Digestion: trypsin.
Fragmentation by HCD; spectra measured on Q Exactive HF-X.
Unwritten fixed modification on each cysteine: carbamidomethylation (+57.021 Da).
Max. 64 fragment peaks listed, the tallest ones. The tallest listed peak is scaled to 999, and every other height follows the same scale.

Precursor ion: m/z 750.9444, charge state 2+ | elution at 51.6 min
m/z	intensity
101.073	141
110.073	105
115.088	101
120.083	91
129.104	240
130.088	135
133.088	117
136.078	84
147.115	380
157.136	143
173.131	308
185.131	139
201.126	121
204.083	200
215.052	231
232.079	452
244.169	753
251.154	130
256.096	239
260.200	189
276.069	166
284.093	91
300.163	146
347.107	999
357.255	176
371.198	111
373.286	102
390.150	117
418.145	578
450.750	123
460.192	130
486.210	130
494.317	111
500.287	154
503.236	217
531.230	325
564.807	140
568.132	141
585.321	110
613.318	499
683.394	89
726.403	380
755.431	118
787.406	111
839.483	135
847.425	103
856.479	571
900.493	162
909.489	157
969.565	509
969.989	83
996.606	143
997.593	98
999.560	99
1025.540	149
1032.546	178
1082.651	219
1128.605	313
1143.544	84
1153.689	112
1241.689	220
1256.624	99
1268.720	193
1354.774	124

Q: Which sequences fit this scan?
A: RIETTGELVELIK
Assignment confidence: high, 99%

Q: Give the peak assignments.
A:
147.115 y1+
1128.605 b10+
129.104 y1-H2O+
1241.689 b11+
260.200 y2+
900.493 b8+
500.287 b4+
564.807 b10++
130.088 y1-NH3+
1354.774 b12+
450.750 b8++
787.406 b7+
373.286 y3+
999.560 b9+
Apparently also in the isolation window: ACDALITNFHLPK, 2+, precursor 750.40. Ions: b2+ 232.079, y2+ 244.169, b3+ 347.107, y3+ 357.255, b4+ 418.145, y4+ 494.317, b5+ 531.230, y6+ 755.431, y7+ 856.479, y8+ 969.565, y9+ 1082.651, b10+ 1143.544, y10+ 1153.689, b11+ 1256.624, y11+ 1268.720